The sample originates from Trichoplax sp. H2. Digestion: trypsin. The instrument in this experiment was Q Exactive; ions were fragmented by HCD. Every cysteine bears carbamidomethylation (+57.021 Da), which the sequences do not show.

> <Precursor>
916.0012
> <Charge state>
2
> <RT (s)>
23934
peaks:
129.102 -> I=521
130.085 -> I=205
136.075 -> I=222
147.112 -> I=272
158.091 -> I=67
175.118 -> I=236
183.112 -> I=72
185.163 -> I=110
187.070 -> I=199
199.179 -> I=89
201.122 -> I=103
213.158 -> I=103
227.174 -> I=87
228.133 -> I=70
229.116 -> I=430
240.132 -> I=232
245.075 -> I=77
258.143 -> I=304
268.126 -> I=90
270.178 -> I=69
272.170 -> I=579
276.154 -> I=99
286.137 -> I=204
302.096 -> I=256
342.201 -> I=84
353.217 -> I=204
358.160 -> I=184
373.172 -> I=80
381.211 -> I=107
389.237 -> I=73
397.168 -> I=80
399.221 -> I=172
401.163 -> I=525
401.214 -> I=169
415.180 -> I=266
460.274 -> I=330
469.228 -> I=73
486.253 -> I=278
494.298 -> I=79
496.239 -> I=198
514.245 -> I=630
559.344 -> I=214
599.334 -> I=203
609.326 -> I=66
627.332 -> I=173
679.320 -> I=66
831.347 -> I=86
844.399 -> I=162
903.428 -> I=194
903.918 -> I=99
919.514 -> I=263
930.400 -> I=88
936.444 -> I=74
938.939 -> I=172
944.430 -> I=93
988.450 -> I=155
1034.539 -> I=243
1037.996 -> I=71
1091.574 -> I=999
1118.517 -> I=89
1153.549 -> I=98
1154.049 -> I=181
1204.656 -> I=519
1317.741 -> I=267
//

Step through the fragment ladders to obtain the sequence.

The precursor is at m/z 916.0012, its charge is 2+, and its neutral mass is 1829.988 Da.

Take water plus a proton (19.018) as the start and read the y series from the C-terminus:
y1 147.112: +128.094 = K
y2 276.154: +129.042 = E
y3 389.237: +113.083 = L/I
y4 460.274: +71.037 = A
y5 559.344: +99.070 = V
y 919.514: +360.170 = a gap that this step does not resolve
y 1034.539: +115.025 = D
y 1091.574: +57.035 = G
y 1204.656: +113.082 = L/I
y 1317.741: +113.085 = L/I
Last y -> MH+ (whole peptide): 513.25 = a gap that this step does not resolve

b fragments, read from the N-terminus, starting with one proton (1.007):
b2 229.116: +228.109 = a gap that fits D + L/I, or E + V, or M + P (order open)
b3 358.160: +129.044 = E
b4 415.180: +57.020 = G
b5 514.245: +99.065 = V
b6 627.332: +113.087 = L/I

Putting the steps together: <gap 228.109>EGVLLGD<gap 360.170>VALEK. This is not a full sequence. Any L could be I.

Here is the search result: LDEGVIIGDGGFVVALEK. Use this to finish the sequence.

228.109: LD, 228.111 by calculation
360.170: GGFV, 360.180 by calculation
The peptide's calculated mass is 1829.977 Da.

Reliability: highly likely
Assignments:
- y1-H2O, 129.102
- y1-NH3, 130.085
- y1, 147.112
- int. VI-CO, 185.163
- int. EG, 187.070
- int. II-CO, 199.179
- a2, 201.122
- int. VI, 213.158
- int. II, 227.174
- b2, 229.116
- int. DE, 245.075
- y2-H2O, 258.143
- int. EGV-H2O, 268.126
- int. GVI, 270.178
- y2, 276.154
- int. EGV, 286.137
- int. DEG, 302.096
- b3, 358.160
- y3, 389.237
- b4-H2O, 397.168
- int. EGVI, 399.221
- int. DEGV, 401.163
- b4, 415.180
- y4, 460.274
- a5, 486.253
- b5-H2O, 496.239
- b5, 514.245
- y5, 559.344
- a6, 599.334
- b6-H2O, 609.326
- b6, 627.332
- y9, 919.514
- y10, 1034.539
- y11, 1091.574
- y12, 1204.656
- y13, 1317.741